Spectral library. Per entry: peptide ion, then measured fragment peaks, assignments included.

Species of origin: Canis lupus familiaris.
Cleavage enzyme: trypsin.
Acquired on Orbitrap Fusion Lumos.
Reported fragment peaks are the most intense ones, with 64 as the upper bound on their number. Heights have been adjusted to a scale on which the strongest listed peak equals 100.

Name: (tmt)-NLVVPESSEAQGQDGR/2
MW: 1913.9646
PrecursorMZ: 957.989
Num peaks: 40
103.464 3
105.886 3
106.080 3
108.057 3
112.877 4
121.945 3
137.034 4
158.652 4
175.119 8 y1
190.291 5
192.936 4
228.623 5
230.170 19 tag ion
232.140 44 y2
283.237 5
297.891 6
316.217 8 a1
344.213 58 b1
383.764 6
429.303 23 a2
457.297 57 b2
528.371 19 a3
532.250 10 y5
538.349 6 b3-H2O
556.366 100 b3
623.241 6
655.434 50 b4
731.345 15 y7
779.689 7
1034.450 17 y10
1182.486 9
1231.064 7
1243.510 8 y12-NH3
1260.545 90 y12
1359.613 25 y13
1458.680 21 y14
1571.771 10 y15
1685.816 7
1757.842 11
1760.851 13
Match confidence: firm, 99%

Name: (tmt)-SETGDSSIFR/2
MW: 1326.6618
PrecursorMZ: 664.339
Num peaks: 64
120.080 12 Imm-F
158.092 11 y1-NH3
173.149 4
175.119 50 y1
186.152 6
188.160 7
190.097 9
230.170 67 tag ion
233.165 4
270.145 4
288.203 5
301.208 7
305.161 26 y2-NH3
317.202 15 b1
322.187 9 y2
376.276 10
414.291 4
418.248 12 a2
429.195 6
438.200 4
446.245 21 b2
461.273 5
506.370 51
522.303 6 y4
524.999 8
547.294 9 b3
558.344 5
579.324 5
604.313 10 b4
606.366 6
608.326 5
609.336 100 y5
612.353 3
621.344 4
642.327 8
646.332 4
647.361 5
649.333 5
655.333 20 parent-H2O²⁺
655.387 4
707.335 5 y6-NH3
719.342 68 b5
720.455 4
724.368 4 y6
781.386 9 y7
788.366 9 b6-H2O
806.374 17 b6
847.403 5
865.412 18 y8-NH3
875.395 31 b7-H2O
882.433 25 y8
893.407 63 b7
978.497 10 a8
988.476 9 b8-H2O
993.461 6 y9-H2O
1006.491 21 b8
1011.475 12 y9
1098.505 19
1151.527 4
1152.522 12
1155.529 11
1169.545 45
1172.557 29
1173.676 8
Match confidence: firm, 99%